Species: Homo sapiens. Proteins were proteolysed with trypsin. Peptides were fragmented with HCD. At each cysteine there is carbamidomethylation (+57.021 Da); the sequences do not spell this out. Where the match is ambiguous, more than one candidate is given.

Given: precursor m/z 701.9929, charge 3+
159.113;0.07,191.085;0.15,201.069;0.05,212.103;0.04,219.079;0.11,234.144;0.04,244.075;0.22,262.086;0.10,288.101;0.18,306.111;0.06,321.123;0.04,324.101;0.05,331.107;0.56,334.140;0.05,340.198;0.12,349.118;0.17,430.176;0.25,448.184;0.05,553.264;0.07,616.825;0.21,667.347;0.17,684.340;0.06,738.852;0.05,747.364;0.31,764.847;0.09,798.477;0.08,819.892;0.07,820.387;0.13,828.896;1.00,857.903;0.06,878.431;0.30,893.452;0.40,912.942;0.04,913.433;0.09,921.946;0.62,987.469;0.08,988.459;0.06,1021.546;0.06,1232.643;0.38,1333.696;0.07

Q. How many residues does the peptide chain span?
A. 18 residues.

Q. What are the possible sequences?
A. [Carbamyl]-SMSVYCTPNKPSRTSMSK (secure, 99%)

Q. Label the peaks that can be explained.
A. 234.14 y2, 553.26 y5, 893.45 y8, 1021.55 y9, 1232.64 y11, 616.83 y11(2+), 1333.70 y12, 667.35 y12(2+), 747.36 y13(2+), 828.90 y14(2+), 878.43 y15(2+), 921.95 y16(2+), 987.47 y17(2+), 262.09 b2, 349.12 b3, 448.18 b4, 738.85 y13-NH3(2+), 819.89 y14-H2O(2+), 820.39 y14-NH3(2+), 912.94 y16-H2O(2+), 913.43 y16-NH3(2+), 244.08 b2-H2O, 331.11 b3-H2O, 430.18 b4-H2O, 321.12 a3, 191.09 int. MS-CO, 201.07 int. MS-H2O, 212.10 int. PN, 219.08 int. MS, 288.10 int. SMS-H2O, 306.11 int. SMS, 324.10 int. YC, 340.20 int. PNK

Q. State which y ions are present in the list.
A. y2, y5, y8, y9, y11, y12, y13, y14, y15, y16 and y17.

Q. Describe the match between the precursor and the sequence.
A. Compared with the calculated m/z (701.9922), the error amounts to +1.0 ppm.